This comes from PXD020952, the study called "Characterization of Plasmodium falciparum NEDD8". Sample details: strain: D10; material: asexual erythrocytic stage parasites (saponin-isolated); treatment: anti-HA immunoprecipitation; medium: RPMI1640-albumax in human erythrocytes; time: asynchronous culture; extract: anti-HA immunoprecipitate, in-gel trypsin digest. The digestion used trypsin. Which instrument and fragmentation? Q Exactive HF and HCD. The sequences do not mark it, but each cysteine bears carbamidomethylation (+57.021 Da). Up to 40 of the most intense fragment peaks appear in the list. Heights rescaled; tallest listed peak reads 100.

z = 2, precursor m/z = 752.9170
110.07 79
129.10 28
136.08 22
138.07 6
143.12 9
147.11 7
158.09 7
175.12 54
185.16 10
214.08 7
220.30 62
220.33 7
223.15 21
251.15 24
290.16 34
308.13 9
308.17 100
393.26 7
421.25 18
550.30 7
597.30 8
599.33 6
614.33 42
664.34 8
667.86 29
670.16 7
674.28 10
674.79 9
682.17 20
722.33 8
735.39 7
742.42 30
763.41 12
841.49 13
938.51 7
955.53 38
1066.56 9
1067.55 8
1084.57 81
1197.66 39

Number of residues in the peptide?
It has 13 residues.

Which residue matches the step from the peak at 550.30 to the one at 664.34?
gap=114.04; residue=asparagine (N); residue mass=114.04

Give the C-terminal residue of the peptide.
R, arginine.

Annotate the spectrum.
175.12	y1
614.33	y5
742.42	y6
841.49	y7
955.53	y8
1084.57	y9
1197.66	y10
599.33	y10++
667.86	y11++
308.17	b3
421.25	b4
550.30	b5
664.34	b6
763.41	b7
158.09	y1-NH3
597.30	y5-NH3
938.51	y8-NH3
1066.56	y9-H2O
1067.55	y9-NH3
290.16	b3-H2O
143.12	a2
223.15	IH-CO internal
251.15	IH internal
110.07	Imm-H

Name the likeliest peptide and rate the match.
GIHIENVKPQVDR (99%)

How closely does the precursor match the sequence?
The computed m/z is 752.9152; the error is therefore +2.4 ppm.